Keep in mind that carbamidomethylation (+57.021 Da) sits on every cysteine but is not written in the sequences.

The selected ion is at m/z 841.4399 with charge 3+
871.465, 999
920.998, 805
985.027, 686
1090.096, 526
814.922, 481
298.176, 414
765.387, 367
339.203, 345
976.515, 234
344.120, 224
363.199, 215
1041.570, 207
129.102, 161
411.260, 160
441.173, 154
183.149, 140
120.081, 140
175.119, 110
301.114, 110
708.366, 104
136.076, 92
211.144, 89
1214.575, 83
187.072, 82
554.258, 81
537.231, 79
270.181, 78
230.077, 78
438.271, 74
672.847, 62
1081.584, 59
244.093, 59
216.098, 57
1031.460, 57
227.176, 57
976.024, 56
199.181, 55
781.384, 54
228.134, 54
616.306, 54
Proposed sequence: [Carbamyl]-GENPLQVLVNAIINSGPREDSTR
Confidence: 99%
PTMs: carbamylation on the N-terminus; Monoisotopic mass: 2521.2885 Da; Mass error: +3.7 ppm; Backbone bonds with an ion: 13 of 22; Species: Homo sapiens; Neutral mass: 2521.298 Da; Order taken from the database: G1-E2, I13-D20, S21-T22
Marked peaks: 175.119 y1 | 183.149 internal PL-CO | 199.181 internal II-CO | 211.144 internal PL | 216.098 internal EN-CO | 227.176 internal II | 228.134 internal QV | 230.077 b2 | 244.093 internal EN | 339.203 internal PLQ | 344.120 b3 | 363.199 y3 | 438.271 internal PLQV | 441.173 b4 | 537.231 b5-NH3 | 554.258 b5 | 616.306 y11^2 | 672.847 y12^2 | 708.366 y13^2 | 765.387 y14^2 | 781.384 b7 | 814.922 y15^2 | 871.465 y16^2 | 920.998 y17^2 | 976.024 y18-H2O^2 | 976.515 b9-NH3 | 985.027 y18^2 | 1041.570 y19^2 | 1081.584 y20-NH3^2 | 1090.096 y20^2 | 1214.575 y11-NH3

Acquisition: Sample source (organism): Homo sapiens. For these spectra the fragmentation method was HCD.